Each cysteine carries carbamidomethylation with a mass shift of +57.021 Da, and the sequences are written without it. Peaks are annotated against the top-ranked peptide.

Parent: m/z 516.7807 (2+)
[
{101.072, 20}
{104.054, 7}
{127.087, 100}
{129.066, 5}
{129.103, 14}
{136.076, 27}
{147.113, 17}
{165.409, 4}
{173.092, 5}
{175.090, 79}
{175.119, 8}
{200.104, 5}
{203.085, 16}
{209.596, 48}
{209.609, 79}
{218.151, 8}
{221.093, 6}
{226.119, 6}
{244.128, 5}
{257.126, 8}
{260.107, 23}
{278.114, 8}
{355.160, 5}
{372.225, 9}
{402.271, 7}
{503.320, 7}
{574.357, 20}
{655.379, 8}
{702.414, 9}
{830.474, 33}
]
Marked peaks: 147.113 y1 +K, 218.151 y2 +A, 402.271 y4 +AL, 503.320 y5 +T, 574.357 y6 +A, 702.414 y7 +Q, 830.474 y9 +GA, 203.085 b2 +AM, 260.107 b3 +G, 129.103 y1-H2O, 175.090 a2, 226.119 int ATA-H2O, 244.128 int ATA, 257.126 int GAQ, 101.072 Q immonium, 104.054 M immonium
Peptide: AMGAQATALAK, secure
Calculated mass: 1031.5434 Da; Explained intensity: 47%; Cleavages seen: 8 of 10

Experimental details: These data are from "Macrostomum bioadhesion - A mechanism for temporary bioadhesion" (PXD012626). Organism(s): Macrostomum lignano. Experimental condition: strain: DV1; material: tail tissue; extract: deglycosylated. Digestion protease: trypsin. Instrument = Q Exactive; fragmentation = HCD.